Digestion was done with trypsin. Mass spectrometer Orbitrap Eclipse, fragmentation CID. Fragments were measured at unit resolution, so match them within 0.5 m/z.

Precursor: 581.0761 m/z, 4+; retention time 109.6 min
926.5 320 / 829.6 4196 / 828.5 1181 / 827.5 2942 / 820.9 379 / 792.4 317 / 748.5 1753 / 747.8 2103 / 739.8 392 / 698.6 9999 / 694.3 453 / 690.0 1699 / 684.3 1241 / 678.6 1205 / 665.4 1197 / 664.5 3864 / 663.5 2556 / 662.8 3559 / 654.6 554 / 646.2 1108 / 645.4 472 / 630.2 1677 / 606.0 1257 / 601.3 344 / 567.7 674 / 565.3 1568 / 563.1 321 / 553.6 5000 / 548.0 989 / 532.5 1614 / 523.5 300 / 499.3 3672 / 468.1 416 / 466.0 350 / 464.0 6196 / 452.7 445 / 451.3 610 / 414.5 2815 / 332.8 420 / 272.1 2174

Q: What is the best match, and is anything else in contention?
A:
#1 (tmtpro)-FLVYVANFDEK(tmtpro)DPR (very high)

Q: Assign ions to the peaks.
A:
ion	m/z
y2	272.1
b5++	464.0
y10+++ or b6++	499.3
y6++	532.5
y11+++	553.6
b2	565.3
y7++	606.0
b8++	630.2
y8++	662.8
b3	664.5
b3 iso1	665.4
b9-H2O++	678.6
y9++	698.6
y10++	747.8
b4	827.5
b4 iso1	828.5
y11++	829.6
b5	926.5

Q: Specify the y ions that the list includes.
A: y2, y6, y7, y8, y9, y10 and y11.

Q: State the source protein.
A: Rab GDP dissociation inhibitor beta (Gdi2, Q61598), residues 143 to 156.

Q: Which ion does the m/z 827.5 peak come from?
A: You are looking at b4 at m/z 827.5, which corresponds to the first 4 residues (FLVY), charge 1+.

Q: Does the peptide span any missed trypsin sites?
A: 1 found, after K11.